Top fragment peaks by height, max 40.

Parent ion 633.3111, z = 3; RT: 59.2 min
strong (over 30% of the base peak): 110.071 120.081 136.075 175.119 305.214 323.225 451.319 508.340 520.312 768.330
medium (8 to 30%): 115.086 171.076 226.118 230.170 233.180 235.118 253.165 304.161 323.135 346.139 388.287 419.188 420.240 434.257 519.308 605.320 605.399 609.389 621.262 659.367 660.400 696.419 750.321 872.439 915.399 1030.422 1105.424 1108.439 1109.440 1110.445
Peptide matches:
1. HPDEAAFFDTASTGK(tmtpro) (prob. 0.99)
Modified residues: a TMTpro tag on K15 | Elemental formula: C78[13C]7H125N19[15N]2O28 | Monoisotopic mass: 1896.9178 Da | Intensity explained: 46% | Bond coverage: 9 of 14 | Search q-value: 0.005 | Source protein: Fibrinogen alpha chain (FGA, P02671) | Protein positions: 513-527 | Precursor neutral mass: 1896.911 Da | Order not shown by the fragments: H1-P2, D3-A6, T10-A11
Ions assigned: 120.081: immonium F, 508.340: y2, 451.319: y1, 768.330: b7, 110.071: immonium H, 305.214: cleaved tag, 621.262: b6, 696.419: y4, 609.389: y3, 235.118: b2, 1030.422: b9, 915.399: b8, 750.321: b7-H2O

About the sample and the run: The sample derives from Homo sapiens. The peptides result from digestion with trypsin. Spectra were recorded on Orbitrap Exploris 480 using HCD fragmentation.